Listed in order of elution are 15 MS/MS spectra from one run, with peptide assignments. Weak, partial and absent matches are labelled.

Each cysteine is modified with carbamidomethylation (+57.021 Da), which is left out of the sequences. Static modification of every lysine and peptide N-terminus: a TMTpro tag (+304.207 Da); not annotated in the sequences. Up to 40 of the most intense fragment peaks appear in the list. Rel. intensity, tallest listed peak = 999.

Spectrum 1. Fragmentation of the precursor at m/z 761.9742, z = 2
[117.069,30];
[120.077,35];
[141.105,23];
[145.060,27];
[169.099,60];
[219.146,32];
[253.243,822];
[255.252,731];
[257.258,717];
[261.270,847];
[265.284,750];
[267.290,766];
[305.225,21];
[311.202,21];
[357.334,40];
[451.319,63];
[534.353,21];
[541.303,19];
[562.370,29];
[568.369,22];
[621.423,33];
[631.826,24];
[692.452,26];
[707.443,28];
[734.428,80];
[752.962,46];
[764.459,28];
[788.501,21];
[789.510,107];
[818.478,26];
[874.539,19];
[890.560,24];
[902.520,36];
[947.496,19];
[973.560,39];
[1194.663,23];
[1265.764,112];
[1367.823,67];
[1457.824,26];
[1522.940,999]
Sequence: SLGATPAAVK
Estimated confidence: probable
Calculated mass: 1521.9376 Da; Share of listed intensity explained: 21%
Explained peaks:
mz,ion
451.32,y_1
534.35,a_3
621.42,y_3
692.45,y_4
734.43,b_5
752.96,precursor-H2O++
789.51,y_5
890.56,y_6
902.52,b_7
973.56,b_8
1522.94,precursor

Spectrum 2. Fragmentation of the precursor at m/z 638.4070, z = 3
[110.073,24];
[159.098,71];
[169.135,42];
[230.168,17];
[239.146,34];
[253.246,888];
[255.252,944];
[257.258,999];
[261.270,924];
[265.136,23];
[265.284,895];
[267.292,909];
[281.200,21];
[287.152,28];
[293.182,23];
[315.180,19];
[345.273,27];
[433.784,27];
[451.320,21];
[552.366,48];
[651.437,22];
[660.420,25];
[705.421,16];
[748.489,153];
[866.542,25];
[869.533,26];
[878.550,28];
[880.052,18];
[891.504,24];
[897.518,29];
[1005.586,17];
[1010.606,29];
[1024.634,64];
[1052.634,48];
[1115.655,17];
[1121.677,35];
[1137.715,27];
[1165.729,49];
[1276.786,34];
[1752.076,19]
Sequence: KEWIPVTK
Estimated confidence: probable
Calculated mass: 1912.1968 Da; Share of listed intensity explained: 6%
Explained peaks:
mz,ion
433.78,b_2++
451.32,y_1
552.37,y_2
651.44,y_3
748.49,y_4
1024.63,a_3
1052.63,b_3
1165.73,b_4

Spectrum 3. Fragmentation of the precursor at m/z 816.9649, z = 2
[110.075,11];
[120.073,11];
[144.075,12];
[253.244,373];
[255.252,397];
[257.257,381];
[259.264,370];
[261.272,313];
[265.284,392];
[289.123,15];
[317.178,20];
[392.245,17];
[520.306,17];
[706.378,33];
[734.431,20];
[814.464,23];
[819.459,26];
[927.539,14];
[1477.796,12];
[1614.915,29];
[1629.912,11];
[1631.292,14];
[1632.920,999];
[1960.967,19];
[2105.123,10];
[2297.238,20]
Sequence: SQWLSEKF
Estimated confidence: favoured
Explained peaks:
mz,ion
392.25,b_1
520.31,b_2
706.38,b_3
734.43,b_7++
814.46,y_4
819.46,b_4
927.54,y_5
1632.92,precursor

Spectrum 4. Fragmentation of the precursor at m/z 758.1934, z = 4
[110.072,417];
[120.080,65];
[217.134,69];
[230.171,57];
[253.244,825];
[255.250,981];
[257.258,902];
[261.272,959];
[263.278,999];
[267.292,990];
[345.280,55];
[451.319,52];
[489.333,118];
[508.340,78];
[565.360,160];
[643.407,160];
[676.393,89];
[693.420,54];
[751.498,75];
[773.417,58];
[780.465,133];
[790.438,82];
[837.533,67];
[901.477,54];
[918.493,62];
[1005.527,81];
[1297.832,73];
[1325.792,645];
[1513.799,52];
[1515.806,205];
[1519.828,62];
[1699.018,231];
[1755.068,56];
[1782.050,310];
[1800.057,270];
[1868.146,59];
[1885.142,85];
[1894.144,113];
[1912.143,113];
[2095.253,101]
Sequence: ALPGHLKPFETLLS[-18.0106]QNQGGK
Estimated confidence: uncertain
Runners-up: ALPGHLKPFET[-18.0106]LLSQNQGGK, outside chance
Same sequence; the site is what is uncertain.
Explained peaks (best match):
mz,ion
110.07,immonium H
120.08,immonium F
451.32,y_1
489.33,b_2
508.34,y_2
565.36,y_3
643.41,b_4
676.39,y_4-NH3
693.42,y_4
780.47,b_5
790.44,y_5-NH3
918.49,y_6-NH3
1699.02,b_10
1782.05,b_11-H2O
1800.06,b_11
2095.25,b_14

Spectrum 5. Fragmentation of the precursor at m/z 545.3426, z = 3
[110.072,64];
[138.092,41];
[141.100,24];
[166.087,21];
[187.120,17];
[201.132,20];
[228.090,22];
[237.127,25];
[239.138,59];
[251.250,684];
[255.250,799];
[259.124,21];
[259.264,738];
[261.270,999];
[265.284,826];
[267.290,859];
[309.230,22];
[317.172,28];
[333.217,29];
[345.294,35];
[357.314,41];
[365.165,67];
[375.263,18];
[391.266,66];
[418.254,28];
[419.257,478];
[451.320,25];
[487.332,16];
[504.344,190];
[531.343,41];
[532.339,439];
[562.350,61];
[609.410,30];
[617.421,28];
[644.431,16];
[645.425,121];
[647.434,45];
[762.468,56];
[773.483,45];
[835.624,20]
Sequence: NLLQVDLT[-18.0106]K
Estimated confidence: favoured
Runners-up: NLLQVD[-18.0106]LTK, outside chance
Same sequence; the site is what is uncertain.
Explained peaks (best match):
mz,ion
391.27,a_1
419.26,b_1
451.32,y_1
504.34,a_2
532.34,b_2
645.43,b_3
647.43,y_3
762.47,y_4
773.48,b_4

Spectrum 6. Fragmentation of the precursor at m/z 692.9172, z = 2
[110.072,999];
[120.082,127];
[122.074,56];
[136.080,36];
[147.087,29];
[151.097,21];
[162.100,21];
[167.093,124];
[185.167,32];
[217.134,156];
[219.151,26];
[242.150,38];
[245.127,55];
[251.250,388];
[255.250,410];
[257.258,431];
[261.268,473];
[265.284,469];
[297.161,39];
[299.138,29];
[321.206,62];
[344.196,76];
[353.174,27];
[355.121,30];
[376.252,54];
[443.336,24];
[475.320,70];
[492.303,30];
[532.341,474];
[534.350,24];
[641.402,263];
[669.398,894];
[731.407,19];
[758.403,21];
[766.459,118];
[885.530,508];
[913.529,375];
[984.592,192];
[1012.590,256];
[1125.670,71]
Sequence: AVGHPFVIQL
Estimated confidence: secure
Calculated mass: 1383.8199 Da; Share of listed intensity explained: 63%
Explained peaks:
mz,ion
110.07,immonium H
120.08,immonium F
217.13,int(PF-CO)
242.15,y_2-H2O
245.13,int(PF)
344.20,int(PFV)
376.25,b_1
475.32,b_2
532.34,b_3
641.40,a_4
669.40,b_4
766.46,b_5
885.53,a_6
913.53,b_6
984.59,a_7
1012.59,b_7
1125.67,b_8

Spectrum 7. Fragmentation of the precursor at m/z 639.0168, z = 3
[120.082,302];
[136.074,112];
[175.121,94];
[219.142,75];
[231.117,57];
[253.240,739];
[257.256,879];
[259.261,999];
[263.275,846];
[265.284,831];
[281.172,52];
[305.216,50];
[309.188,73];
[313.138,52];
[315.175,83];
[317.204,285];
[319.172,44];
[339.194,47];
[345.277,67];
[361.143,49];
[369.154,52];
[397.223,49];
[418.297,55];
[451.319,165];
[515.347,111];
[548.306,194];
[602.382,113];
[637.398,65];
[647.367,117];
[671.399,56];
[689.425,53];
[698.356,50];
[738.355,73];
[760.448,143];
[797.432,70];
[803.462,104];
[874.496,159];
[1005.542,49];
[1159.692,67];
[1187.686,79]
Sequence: PLSSNAMLCWK
Estimated confidence: probable
Calculated mass: 1914.0353 Da; Share of listed intensity explained: 13%
Explained peaks:
mz,ion
305.22,whole tag
451.32,y_1
515.35,b_2
602.38,b_3
637.40,y_2
671.40,b_4-H2O
689.43,b_4
797.43,y_3
803.46,b_5
874.50,b_6
1005.54,b_7

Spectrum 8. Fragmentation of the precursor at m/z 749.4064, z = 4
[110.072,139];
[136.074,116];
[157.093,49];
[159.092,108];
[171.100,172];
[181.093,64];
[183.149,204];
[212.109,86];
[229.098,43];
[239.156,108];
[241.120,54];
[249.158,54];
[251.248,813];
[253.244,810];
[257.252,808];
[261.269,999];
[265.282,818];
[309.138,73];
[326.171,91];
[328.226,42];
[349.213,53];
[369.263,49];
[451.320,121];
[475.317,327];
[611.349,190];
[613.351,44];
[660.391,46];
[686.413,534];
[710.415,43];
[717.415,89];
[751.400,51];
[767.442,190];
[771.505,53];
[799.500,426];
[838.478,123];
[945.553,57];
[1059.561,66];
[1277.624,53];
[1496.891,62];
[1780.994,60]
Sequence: GAAM[+15.9949]EPAELQNQLVSAEGRNRK picked at isotope +1
Estimated confidence: uncertain
Runners-up: AVFPSMVGRPRHQGVM[+15.9949]VGMGQK picked at isotope +1, outside chance
More than one sequence is compatible with the scan.
Explained peaks (best match):
mz,ion
451.32,y_1
611.35,y_8++
717.42,y_10++
838.48,y_12++

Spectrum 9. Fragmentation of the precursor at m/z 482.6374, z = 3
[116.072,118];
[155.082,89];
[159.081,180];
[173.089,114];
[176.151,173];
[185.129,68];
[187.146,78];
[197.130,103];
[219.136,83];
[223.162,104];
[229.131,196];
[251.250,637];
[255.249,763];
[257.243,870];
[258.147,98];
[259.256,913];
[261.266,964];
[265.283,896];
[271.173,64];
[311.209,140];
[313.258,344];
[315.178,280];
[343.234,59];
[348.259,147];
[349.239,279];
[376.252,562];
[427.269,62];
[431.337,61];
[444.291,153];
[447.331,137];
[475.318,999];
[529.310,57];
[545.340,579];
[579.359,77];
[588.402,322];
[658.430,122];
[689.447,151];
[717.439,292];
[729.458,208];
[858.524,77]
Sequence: AVLEALTGVLR
Estimated confidence: secure
Calculated mass: 1444.8938 Da; Share of listed intensity explained: 32%
Explained peaks:
mz,ion
271.17,y_2-NH3
348.26,a_1
376.25,b_1
427.27,y_4-NH3
444.29,y_4
475.32,b_2
545.34,y_5
588.40,b_3
658.43,y_6
689.45,a_4
717.44,b_4
729.46,y_7

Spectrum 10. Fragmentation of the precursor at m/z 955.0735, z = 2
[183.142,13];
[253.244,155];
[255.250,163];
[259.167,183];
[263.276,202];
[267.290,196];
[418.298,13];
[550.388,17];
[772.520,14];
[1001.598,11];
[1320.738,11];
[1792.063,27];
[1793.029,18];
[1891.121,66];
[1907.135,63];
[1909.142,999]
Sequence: IQLINNMLDKV
Estimated confidence: probable
Calculated mass: 1908.1363 Da; Share of listed intensity explained: 50%
Explained peaks:
mz,ion
418.30,b_1
550.39,y_2
772.52,b_4
1792.06,b_10
1909.14,precursor

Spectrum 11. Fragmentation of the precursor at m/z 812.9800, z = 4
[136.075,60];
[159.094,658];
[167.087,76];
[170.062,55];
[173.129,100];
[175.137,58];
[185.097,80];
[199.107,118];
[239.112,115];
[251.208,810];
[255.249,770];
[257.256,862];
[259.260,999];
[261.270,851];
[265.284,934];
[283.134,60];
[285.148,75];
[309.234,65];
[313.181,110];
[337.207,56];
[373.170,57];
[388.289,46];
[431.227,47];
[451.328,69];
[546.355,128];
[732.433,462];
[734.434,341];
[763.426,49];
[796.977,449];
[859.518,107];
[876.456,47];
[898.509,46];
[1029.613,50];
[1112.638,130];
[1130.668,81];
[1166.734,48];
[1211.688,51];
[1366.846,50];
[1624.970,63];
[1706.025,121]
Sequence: LQWPSLTVQWLPEVTKPEGK
Estimated confidence: secure
Calculated mass: 3247.8791 Da; Share of listed intensity explained: 27%
Explained peaks:
mz,ion
159.09,immonium W
546.36,b_2
732.43,b_3
734.43,y_4
796.98,y_9++
859.52,int(PEVTK)
898.51,b_5-H2O
1112.64,b_7-H2O
1166.73,y_5
1366.85,y_7
1706.03,y_10

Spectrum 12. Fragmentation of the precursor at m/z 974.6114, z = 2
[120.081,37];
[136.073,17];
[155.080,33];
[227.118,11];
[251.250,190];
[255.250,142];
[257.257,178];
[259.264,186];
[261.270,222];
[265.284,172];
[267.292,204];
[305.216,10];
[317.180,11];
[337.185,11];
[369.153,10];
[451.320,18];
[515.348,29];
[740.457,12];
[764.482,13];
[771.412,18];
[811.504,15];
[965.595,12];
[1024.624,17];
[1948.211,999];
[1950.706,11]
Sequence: PLPQAIFLELAK
Estimated confidence: probable
Calculated mass: 1947.2054 Da; Share of listed intensity explained: 45%
Explained peaks:
mz,ion
120.08,immonium F
451.32,y_1
515.35,b_2
740.46,b_4
764.48,y_4
811.50,b_5
965.60,precursor-H2O++
1024.62,y_6
1948.21,precursor

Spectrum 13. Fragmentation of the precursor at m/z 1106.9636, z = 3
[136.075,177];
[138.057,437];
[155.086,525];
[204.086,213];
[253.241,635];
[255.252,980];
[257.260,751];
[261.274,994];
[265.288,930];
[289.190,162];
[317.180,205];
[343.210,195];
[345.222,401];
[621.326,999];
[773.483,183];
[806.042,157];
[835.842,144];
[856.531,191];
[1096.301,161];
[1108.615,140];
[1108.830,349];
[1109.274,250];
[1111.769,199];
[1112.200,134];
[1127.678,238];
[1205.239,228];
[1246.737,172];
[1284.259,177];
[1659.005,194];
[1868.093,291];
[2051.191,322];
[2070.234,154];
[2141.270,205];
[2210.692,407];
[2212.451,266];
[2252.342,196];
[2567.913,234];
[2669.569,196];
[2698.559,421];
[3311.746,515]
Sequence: LPAEWPDKLPLSLALGTVGMPGLTAY
Estimated confidence: uncertain
Explained peaks:
mz,ion
136.08,immonium Y
621.33,y_6
1246.74,b_18-H2O++
1284.26,b_19++
1659.01,b_9
2051.19,b_13-H2O
2698.56,b_20

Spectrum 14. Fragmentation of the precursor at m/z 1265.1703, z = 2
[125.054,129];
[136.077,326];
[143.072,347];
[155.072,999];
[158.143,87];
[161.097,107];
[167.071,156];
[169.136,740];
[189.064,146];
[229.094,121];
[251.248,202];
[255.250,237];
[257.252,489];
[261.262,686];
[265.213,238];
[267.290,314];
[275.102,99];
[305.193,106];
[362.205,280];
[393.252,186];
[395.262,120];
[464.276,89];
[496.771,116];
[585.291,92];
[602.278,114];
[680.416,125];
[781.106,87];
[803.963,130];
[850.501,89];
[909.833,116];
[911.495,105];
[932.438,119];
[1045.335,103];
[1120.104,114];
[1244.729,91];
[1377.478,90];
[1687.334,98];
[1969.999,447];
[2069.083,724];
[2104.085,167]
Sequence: FDGILGMGYPSISVNNVVPVF
Estimated confidence: uncertain
Explained peaks:
mz,ion
136.08,immonium Y
362.21,y_3
395.26,int(VVPV)
850.50,b_5
1970.00,b_16
2069.08,b_17

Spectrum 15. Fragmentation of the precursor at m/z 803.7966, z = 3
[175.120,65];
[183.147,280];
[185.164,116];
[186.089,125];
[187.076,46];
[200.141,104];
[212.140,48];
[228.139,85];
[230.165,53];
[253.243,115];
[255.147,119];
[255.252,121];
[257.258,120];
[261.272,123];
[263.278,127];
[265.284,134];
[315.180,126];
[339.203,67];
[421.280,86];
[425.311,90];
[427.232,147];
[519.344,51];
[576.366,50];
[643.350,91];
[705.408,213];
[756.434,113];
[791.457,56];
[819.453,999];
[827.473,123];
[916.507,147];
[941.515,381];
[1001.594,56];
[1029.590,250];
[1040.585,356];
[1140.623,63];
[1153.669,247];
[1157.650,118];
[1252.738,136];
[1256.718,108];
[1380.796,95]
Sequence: LTGENPLQVLVNAIINSGPR
Estimated confidence: secure
Calculated mass: 2408.3712 Da; Share of listed intensity explained: 68%; From protein: Small ribosomal subunit protein uS7 (Rps5, A0A061HTF9)
Explained peaks:
mz,ion
175.12,y_1
186.09,int(NA)
255.15,y_2-NH3
339.20,int(PLQ)
519.34,b_2
576.37,b_3
643.35,y_6
705.41,b_4
756.43,y_7
791.46,a_5
819.45,b_5
827.47,y_8
916.51,b_6
941.52,y_9
1001.59,a_7
1029.59,b_7
1040.59,y_10
1140.62,b_8-NH3
1153.67,y_11
1157.65,b_8
1252.74,y_12
1256.72,b_9
1380.80,y_13

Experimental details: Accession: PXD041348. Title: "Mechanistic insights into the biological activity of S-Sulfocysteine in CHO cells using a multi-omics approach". The specimen is from Cricetulus griseus. Sample details: run type: fraction series; strain: CHO-K1 GS; material: cells; extract: tryptic peptides, high pH reversed-phase fraction; fraction: fraction 4. The peptides come from proteins digested with trypsin. The experiment used timsTOF Pro as its mass spectrometer.